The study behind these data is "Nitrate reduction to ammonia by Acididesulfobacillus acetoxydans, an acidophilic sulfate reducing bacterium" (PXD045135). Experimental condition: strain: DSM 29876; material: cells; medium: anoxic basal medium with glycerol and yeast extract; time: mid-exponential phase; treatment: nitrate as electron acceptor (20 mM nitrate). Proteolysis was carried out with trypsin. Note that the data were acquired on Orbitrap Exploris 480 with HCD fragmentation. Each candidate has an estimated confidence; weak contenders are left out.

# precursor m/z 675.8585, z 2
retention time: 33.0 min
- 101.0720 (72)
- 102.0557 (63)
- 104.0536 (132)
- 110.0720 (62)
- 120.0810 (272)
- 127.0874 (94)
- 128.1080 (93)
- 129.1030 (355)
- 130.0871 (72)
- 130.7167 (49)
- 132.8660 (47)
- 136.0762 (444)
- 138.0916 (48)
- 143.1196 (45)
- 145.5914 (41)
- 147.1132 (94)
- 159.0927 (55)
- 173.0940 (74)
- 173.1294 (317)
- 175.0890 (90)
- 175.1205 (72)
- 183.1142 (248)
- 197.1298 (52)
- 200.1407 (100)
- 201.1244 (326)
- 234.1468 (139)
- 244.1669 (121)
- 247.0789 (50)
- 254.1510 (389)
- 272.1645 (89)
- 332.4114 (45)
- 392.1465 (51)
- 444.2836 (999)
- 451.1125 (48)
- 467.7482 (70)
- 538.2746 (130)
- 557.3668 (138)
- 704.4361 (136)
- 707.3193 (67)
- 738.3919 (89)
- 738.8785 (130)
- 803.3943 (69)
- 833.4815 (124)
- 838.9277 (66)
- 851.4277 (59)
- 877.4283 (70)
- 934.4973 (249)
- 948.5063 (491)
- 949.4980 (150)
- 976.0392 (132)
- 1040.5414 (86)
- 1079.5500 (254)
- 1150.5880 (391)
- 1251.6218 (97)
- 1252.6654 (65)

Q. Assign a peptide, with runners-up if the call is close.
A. VTAMDEFLPLSK, probability 0.99

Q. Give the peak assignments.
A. Imm-E at 102.0557; Imm-M at 104.0536; Imm-F at 120.0810; y1-H2O at 129.1030; y1-NH3 at 130.0871; y1 at 147.1132; internal-TA at 173.0940; a2 at 173.1294; b2-H2O at 183.1142; b2 at 201.1244; y2 at 234.1468; a3 at 244.1669; b3-H2O at 254.1510; b3 at 272.1645; internal-DEF at 392.1465; y4 at 444.2836; y5 at 557.3668; y6 at 704.4361; y7 at 833.4815; y8 at 948.5063; y9 at 1079.5500; y10 at 1150.5880; y11 at 1251.6218